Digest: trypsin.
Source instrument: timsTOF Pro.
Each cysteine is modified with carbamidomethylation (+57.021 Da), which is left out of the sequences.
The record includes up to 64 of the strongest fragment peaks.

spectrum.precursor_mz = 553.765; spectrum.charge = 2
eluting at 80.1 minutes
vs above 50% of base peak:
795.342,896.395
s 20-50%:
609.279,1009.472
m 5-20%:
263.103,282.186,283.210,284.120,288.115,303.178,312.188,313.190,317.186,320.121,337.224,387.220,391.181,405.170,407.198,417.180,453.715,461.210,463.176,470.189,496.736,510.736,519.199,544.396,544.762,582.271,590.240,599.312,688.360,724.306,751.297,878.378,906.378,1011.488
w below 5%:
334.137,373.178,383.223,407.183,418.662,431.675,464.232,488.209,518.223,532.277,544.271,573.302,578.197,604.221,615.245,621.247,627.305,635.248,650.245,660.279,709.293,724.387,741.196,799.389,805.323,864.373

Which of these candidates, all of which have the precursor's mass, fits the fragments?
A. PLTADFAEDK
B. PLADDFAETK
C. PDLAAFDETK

A, peptide PLTADFAEDK. b and y ions with a match: 8 for A, 3 for B and 1 for C.

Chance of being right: 99%
Assignments: internal TAD at 288.12, b3 at 312.19, internal ADF at 334.14, b4 at 383.22, y3 at 391.18, internal ADFA at 405.17, internal DFAE at 463.18, precursor-H2O++ at 544.76, y5 at 609.28, b6-H2O at 627.31, y6 at 724.31, y7 at 795.34, y8-H2O at 878.38, y8 at 896.40, y9 at 1009.47